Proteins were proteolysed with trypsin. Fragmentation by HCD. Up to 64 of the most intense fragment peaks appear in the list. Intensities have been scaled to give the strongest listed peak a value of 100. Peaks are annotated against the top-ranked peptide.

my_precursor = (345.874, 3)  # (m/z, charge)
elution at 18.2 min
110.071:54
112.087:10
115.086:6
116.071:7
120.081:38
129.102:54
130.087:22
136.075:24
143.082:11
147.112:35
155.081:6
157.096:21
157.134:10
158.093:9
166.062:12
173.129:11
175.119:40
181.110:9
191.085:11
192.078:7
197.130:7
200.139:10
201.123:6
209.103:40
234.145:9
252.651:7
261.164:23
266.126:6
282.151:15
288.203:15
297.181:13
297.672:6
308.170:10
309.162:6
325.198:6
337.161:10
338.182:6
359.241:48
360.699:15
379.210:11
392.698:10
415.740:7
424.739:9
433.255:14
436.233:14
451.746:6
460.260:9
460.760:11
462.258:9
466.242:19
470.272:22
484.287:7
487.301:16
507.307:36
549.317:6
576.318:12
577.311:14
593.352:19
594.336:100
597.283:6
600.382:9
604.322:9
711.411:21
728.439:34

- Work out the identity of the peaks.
  y1 +R (175.119); y2 +L (288.203); y3 +A (359.241); y4 +Q (487.301); y5 +L (600.382); y6 +Q (728.439); y7^2+ +H (433.255); b3 +VAH (308.170); b4 +Q (436.233); b5 +L (549.317); y1-17 (158.093); y4-17 (470.272); y6-17 (711.411); y7-17^2+ (424.739); y8-17^2+ (460.260); internal-AHQ (337.161); internal-HQL (379.210); immonium H (110.071); immonium R-17 (112.087)

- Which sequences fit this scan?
  VAHQLQALR [99%]

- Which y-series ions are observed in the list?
  y1, y2, y3, y4, y5, y6 and y7.

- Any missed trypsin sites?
  Zero missed sites.

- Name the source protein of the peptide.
  Chromogranin-A (CHGA, P10645, Homo sapiens), residues 447 to 455; number of other genes with the same peptide: 1.